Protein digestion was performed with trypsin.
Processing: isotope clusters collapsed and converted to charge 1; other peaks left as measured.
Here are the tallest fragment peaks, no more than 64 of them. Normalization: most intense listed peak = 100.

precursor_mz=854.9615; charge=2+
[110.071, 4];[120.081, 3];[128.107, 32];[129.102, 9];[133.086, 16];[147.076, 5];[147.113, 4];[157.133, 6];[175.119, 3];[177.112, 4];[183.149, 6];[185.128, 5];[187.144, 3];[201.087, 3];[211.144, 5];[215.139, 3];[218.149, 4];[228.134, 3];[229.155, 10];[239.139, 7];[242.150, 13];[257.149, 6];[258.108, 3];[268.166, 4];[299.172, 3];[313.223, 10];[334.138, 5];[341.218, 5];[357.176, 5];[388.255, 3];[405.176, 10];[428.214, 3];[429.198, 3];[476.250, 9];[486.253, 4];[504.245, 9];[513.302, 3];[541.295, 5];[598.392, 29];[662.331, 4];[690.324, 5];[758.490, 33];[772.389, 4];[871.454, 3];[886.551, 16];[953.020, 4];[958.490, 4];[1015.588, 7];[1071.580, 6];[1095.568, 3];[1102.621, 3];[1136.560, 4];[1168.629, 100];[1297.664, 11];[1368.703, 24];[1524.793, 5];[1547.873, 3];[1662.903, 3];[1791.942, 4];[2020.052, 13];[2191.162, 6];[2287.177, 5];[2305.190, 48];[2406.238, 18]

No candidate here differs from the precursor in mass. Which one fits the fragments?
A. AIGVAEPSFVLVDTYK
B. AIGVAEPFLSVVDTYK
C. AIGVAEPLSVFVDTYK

Choice C, AIGVAEPLSVFVDTYK. Matching the b and y ions to the spectrum gives 10 for A, 10 for B and 13 for C.

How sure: firm
Ion assignments: 1168.63 y(10) | 1368.70 y(12) | 242.15 b(3) | 1297.66 y(11) | 313.22 a(4) | 129.10 y(1)-18 | 157.13 a(2) | 1071.58 y(9) | 357.18 internal GVAE | 1524.79 y(14) | 185.13 b(2) | 341.22 b(4) | 541.30 b(6) | 772.39 y(6) | 958.49 y(8) | 147.11 y(1) | 871.45 y(7) | 228.13 internal GVA | 513.30 a(6) | 120.08 imm(F)